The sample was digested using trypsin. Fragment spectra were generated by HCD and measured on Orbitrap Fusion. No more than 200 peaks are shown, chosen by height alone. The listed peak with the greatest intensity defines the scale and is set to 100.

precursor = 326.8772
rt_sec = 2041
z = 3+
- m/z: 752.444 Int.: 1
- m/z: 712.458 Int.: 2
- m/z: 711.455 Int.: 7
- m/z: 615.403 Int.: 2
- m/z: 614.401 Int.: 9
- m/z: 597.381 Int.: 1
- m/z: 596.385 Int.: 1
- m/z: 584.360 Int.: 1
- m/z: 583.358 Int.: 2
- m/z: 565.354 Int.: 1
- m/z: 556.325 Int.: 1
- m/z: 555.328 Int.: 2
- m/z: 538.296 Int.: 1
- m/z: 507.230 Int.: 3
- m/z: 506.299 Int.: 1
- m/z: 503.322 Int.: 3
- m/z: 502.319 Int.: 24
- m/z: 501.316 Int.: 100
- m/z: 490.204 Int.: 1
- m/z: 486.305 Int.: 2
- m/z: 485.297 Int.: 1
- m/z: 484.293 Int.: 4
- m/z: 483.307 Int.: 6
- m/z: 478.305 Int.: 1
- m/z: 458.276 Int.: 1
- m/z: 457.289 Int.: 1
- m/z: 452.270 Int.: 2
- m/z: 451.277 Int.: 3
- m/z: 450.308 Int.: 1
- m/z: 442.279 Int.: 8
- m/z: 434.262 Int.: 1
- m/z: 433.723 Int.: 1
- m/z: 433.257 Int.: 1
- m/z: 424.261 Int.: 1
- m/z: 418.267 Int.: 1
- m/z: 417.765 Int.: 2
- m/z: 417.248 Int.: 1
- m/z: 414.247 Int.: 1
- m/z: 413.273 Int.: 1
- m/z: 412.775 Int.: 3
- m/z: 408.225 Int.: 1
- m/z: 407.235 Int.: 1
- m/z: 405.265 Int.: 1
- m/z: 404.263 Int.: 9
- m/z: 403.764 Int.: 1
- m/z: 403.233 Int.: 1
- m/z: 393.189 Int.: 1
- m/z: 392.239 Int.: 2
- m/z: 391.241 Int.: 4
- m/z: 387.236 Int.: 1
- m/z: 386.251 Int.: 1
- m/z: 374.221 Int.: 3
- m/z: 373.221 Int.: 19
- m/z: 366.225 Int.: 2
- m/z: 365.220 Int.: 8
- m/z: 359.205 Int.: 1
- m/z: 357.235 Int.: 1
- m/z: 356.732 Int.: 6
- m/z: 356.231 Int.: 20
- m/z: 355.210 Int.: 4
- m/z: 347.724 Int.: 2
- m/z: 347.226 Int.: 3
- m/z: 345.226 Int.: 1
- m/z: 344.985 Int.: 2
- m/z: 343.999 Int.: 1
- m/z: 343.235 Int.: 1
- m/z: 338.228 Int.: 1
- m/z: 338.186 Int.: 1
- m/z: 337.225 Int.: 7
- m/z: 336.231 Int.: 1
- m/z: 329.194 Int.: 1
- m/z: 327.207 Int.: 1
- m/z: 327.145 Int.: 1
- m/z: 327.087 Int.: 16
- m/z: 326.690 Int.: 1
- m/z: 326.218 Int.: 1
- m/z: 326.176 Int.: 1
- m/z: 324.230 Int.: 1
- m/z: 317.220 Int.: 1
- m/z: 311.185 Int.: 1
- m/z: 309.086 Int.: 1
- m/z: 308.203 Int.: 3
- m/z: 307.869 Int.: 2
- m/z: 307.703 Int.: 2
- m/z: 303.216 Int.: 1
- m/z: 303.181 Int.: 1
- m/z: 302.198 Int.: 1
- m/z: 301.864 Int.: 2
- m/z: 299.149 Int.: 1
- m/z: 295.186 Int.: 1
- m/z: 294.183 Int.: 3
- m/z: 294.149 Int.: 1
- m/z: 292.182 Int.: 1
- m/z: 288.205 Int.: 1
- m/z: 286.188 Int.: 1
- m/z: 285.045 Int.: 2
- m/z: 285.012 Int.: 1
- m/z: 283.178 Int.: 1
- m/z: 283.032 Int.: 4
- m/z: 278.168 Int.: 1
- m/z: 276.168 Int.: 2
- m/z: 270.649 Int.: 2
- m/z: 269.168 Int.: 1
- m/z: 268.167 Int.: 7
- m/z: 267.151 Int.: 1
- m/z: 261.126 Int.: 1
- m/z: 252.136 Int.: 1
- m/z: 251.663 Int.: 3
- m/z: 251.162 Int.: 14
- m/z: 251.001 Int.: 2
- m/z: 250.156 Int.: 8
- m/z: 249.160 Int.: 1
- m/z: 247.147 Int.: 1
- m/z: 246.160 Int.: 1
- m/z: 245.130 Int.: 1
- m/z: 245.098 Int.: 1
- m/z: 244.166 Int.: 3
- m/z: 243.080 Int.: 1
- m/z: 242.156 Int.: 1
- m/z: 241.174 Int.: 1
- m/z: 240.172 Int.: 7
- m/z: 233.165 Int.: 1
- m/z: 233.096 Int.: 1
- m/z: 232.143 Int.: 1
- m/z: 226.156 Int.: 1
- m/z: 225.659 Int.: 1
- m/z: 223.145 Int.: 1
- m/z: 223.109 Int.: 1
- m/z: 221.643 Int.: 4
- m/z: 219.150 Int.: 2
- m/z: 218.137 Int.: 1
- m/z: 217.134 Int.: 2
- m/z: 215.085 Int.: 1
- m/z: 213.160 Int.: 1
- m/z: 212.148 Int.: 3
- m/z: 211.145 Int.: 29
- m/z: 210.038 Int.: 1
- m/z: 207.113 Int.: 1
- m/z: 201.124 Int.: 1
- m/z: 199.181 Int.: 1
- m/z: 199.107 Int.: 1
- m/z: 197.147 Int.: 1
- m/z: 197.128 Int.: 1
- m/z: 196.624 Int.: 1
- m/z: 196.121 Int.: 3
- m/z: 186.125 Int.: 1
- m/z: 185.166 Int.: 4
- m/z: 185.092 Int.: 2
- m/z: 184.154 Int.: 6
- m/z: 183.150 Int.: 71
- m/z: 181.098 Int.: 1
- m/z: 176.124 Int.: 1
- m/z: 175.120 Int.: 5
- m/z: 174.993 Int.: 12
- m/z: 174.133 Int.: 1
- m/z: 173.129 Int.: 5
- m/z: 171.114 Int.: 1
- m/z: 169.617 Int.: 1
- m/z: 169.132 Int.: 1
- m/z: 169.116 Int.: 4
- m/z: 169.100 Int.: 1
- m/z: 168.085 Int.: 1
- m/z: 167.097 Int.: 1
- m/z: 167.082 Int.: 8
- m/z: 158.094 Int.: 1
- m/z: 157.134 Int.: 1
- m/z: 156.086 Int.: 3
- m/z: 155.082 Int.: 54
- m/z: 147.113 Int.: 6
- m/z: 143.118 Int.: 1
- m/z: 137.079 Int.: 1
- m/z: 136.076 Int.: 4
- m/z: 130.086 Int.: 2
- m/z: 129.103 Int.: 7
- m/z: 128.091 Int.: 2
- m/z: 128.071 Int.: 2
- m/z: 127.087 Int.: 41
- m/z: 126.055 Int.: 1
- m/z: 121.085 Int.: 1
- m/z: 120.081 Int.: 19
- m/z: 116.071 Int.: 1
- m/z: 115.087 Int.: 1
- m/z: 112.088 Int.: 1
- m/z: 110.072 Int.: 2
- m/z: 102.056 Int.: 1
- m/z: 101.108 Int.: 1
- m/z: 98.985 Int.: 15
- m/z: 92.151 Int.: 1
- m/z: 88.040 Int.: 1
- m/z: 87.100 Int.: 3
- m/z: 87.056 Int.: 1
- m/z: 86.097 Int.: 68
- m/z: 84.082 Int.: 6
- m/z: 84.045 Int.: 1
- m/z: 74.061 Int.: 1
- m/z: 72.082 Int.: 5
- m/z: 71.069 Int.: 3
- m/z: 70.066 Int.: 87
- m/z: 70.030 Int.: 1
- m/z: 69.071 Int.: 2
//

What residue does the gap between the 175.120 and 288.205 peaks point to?
The residue mass of leucine or isoleucine (L/I) is 113.084, which matches the gap of 113.085.

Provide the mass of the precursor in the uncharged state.
977.610 Da [(m/z − 1.00728) × 3].

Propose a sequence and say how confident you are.
#1 PGLPIRGIR | probable

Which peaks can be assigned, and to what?
m/z 501.316: y4
m/z 70.066: immonium P
m/z 86.097: immonium L/I
m/z 155.082: b2
m/z 127.087: a2
m/z 502.319: y4 M+1
m/z 356.231: y6 2+
m/z 251.162: y4 2+
m/z 614.401: y5
m/z 404.263: y7-NH3 2+
m/z 365.220: b4
m/z 250.156: b3-H2O
m/z 268.167: b3
m/z 711.455: y6
m/z 240.172: a3
m/z 356.732: y6 2+ M+1
m/z 175.120: y1
m/z 484.293: y4-NH3
m/z 156.086: b2 M+1
m/z 71.069: immonium P M+1
m/z 412.775: y7 2+
m/z 87.100: immonium L/I M+1
m/z 251.663: y4 2+ M+1
m/z 503.322: y4 M+2
m/z 615.403: y5 M+1
m/z 712.458: y6 M+1
m/z 128.091: a2 M+1
m/z 307.703: y5 2+
m/z 366.225: b4 M+1
m/z 345.226: y3
m/z 413.273: y7 2+ M+1
m/z 241.174: a3 M+1
m/z 450.308: a5
m/z 478.305: b5
m/z 357.235: y6 2+ M+2
m/z 269.168: b3 M+1
m/z 158.094: y1-NH3
m/z 176.124: y1 M+1
m/z 288.205: y2
m/z 485.297: y4-NH3 M+1
m/z 424.261: int(PIRG)
m/z 597.381: y5-NH3

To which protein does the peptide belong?
Lipopolysaccharide-responsive and beige-like anchor protein (LRBA, P50851), residues 37 to 45.

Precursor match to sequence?
The m/z calculates to 326.8784, so the error is -3.7 ppm.